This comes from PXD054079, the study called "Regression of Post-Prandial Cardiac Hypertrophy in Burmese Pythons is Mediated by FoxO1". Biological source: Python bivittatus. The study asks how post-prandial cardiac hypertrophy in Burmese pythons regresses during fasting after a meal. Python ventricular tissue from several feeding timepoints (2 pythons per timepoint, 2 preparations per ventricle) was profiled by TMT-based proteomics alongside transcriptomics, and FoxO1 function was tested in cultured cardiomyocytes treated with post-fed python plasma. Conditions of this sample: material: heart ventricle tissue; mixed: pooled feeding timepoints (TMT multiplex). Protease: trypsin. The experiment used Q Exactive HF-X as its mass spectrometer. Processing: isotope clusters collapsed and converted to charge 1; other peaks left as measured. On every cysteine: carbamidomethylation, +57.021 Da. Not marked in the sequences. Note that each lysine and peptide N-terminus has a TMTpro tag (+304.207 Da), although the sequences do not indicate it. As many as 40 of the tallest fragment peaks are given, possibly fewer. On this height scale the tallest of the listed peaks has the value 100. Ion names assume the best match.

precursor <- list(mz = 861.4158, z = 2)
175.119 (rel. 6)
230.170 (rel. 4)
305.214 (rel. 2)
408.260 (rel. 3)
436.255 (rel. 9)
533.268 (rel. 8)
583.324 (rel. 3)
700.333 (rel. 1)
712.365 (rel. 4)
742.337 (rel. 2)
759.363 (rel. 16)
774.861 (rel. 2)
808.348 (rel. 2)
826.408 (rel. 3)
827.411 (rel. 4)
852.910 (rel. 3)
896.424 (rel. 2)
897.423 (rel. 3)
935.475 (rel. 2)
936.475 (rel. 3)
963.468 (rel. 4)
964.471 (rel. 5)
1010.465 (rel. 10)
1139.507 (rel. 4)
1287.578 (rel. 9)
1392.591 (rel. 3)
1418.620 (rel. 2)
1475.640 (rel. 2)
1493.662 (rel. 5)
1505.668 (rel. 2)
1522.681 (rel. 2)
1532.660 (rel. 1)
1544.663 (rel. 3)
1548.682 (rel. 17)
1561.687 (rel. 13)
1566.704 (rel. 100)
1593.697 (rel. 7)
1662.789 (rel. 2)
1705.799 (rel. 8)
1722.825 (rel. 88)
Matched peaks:
y1 175.119
y4 533.268
y6 759.363
y7 896.424
y8 1010.465
y9 1139.507
b1 436.255
b2 583.324
b3 712.365
b4 826.408
b5 963.468
y6-NH3 742.337
a1 408.260
a5 935.475
p-NH3²⁺ 852.910
whole tag 305.214
b5 isotope 964.471
Leading candidate: MFQ(deam)NHPETQER (99%)
Mods: deamidation on Q3 | Elemental formula: C67[13C]7H113N19[15N]2O24S | Calculated mass: 1720.8164 Da | Precursor error: +0.4 ppm | Intensity explained: 23% | Bond coverage: 7 of 10 | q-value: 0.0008 | Protein: Myoglobin (MB, A0A9F2N9H4) | Residues: 33-43 | Observed mass: 1720.817 Da | Order not shown by the fragments: P6-E7, T8-E10